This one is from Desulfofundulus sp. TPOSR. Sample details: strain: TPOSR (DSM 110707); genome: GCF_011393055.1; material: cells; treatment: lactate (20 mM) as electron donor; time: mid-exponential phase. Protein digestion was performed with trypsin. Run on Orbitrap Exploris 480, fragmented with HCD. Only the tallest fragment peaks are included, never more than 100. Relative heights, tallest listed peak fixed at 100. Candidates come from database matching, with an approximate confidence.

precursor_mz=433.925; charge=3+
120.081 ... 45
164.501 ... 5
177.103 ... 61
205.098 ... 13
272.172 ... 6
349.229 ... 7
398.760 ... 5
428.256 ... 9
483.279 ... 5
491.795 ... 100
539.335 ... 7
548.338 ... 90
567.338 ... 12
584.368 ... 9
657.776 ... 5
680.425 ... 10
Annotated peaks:
- 272.172: y2
- 584.368: y5
- 349.229: y6^2+
- 398.760: y7^2+
- 491.795: y9^2+
- 548.338: y10^2+
- 205.098: b2
- 567.338: y5-17
- 680.425: y6-17
- 483.279: y9-17^2+
- 539.335: y10-18^2+
- 177.103: a2
- 120.081: immonium F
Suggested sequence: GFLDAVLGVRPR, probability 99%
Modifications: none
Molecular formula: C59H98N18O15
Explained intensity: 95%
Backbone bonds with an ion: 6 of 11
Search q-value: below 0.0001
From protein: Uncharacterized protein (SAMN02745219_02174, A0A1M6I145)
Position in protein: 543-554
Neutral mass: 1298.753 Da
Order not shown by the fragments: G1-F2, D4-A5, G8-R10, P11-R12